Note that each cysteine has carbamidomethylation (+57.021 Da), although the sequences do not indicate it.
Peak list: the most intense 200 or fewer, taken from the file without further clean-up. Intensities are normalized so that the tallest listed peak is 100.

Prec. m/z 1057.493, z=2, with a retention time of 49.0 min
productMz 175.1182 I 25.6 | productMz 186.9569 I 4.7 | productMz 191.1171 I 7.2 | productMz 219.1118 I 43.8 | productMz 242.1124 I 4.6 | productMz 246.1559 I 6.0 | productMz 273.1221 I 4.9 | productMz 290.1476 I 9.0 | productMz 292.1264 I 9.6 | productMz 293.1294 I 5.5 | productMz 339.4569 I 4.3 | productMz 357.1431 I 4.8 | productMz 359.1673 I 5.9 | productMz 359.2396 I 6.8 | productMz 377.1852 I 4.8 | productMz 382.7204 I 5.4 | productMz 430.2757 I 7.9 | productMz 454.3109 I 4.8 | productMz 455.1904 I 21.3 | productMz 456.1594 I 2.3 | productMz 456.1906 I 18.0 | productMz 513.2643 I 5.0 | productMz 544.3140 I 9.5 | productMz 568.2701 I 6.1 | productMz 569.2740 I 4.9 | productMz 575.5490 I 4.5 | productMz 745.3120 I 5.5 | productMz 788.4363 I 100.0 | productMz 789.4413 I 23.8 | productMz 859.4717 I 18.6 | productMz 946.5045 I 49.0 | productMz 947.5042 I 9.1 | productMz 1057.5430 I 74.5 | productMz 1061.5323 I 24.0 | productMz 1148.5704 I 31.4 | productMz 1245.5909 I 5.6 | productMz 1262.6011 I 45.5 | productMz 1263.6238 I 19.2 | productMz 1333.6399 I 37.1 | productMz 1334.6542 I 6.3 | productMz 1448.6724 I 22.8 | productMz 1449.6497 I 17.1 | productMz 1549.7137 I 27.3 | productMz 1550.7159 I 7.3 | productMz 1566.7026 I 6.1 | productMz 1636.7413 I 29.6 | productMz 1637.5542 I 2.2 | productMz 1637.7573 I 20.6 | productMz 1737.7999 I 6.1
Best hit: FAASTSTDANSDSAPFNALAR
P(correct): 99%
Chemical formula: C89H136N26O34 | Monoisotopic mass: 2112.9712 Da | Explained intensity: 72% | From protein: SOUL heme-binding protein (PTTT1_LOCUS10404, A0A8J9X098) | Location: 35-55 | Neutral mass: 2112.971 Da
Labelled peaks: y1 at 175.1182, y2 at 246.1559, y3 at 359.2396, y4 at 430.2757, y5 at 544.3140, y7 at 788.4363, y8 at 859.4717, y9 at 946.5045, y10 at 1061.5323, y11 at 1148.5704, y12 at 1262.6011, y13 at 1333.6399, y14 at 1448.6724, y15 at 1549.7137, y16 at 1636.7413, y17 at 1737.7999, b2 at 219.1118, b3 at 290.1476, b4 at 377.1852, y12-NH3 at 1245.5909, b4-H2O at 359.1673, a2 at 191.1171, y7 M+1 at 789.4413, y9 M+1 at 947.5042, y13 M+1 at 1334.6542, y15 M+1 at 1550.7159, y16 M+1 at 1637.7573

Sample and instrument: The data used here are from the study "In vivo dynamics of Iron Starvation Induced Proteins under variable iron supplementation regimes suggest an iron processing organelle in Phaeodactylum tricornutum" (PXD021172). Species sampled: Phaeodactylum tricornutum. Conditions of this sample: material: cells. Proteins were digested with trypsin. Mass spectrometer: Q Exactive Plus.